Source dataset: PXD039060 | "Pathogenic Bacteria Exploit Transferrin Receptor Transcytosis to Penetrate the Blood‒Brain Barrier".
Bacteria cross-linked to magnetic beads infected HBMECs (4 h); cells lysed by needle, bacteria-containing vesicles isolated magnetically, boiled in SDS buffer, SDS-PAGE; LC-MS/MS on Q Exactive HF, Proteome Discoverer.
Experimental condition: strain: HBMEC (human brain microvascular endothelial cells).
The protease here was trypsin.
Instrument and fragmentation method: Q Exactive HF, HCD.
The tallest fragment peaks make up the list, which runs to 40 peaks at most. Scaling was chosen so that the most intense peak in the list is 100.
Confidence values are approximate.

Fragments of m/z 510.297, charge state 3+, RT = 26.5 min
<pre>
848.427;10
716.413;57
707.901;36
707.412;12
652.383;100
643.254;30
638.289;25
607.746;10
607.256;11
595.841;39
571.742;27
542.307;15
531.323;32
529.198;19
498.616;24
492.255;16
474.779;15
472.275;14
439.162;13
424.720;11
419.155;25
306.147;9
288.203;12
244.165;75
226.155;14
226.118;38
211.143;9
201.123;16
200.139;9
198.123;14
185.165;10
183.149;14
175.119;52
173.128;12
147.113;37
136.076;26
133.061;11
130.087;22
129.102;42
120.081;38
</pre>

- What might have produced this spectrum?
  PQLELHLRPQAAR
Confidence in the match: 99%

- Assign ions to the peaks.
  175.119 y1; 198.123 a2; 226.118 b2; 474.779 y8^2; 531.323 y9^2; 542.307 y5; 595.841 y10^2; 652.383 y11^2; 707.412 y12-18^2; 707.901 y12-17^2; 716.413 y12^2

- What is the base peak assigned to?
  It is y11^2 at m/z 652.383: the last 11 residues (LELHLRPQAAR), charge 2+.